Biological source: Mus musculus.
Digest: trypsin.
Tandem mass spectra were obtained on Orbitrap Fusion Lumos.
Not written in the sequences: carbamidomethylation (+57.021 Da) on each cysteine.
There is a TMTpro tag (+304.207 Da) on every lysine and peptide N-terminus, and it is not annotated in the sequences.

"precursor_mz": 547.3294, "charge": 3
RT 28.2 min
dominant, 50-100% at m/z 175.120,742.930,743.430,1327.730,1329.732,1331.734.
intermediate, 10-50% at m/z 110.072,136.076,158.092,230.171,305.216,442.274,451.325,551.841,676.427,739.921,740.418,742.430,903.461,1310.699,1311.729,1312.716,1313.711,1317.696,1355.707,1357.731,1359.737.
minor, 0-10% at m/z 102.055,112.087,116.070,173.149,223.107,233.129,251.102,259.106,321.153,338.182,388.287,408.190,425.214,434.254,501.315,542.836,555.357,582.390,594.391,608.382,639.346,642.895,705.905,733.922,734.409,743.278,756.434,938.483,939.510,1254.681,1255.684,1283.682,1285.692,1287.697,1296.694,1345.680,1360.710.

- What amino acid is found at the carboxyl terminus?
  R, that is, arginine.

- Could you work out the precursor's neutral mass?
  Neutral mass = 3 × (m/z − 1.00728) = 1638.966 Da.

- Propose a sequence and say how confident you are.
  KYTTLSYR
Chance of being right: 0.99

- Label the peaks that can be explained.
  y1	175.12
imm(Y)	136.08
b2-NH3++	442.27
y7	903.46
tag ion	305.22
b4++	551.84
y1-NH3	158.09
b3++	501.32
y5	639.35
b5++	608.38
y3	425.21
b6-H2O++	642.90
b4-H2O++	542.84
imm(R-NH3)	112.09
y2-NH3	321.15
y2	338.18
y3-NH3	408.19

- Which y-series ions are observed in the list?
  y1, y2, y3, y5 and y7.

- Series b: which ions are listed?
  b3, b4 and b5.

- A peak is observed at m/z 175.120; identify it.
  That's y1 at m/z 175.120, in other words the last residue (R), charge 1+.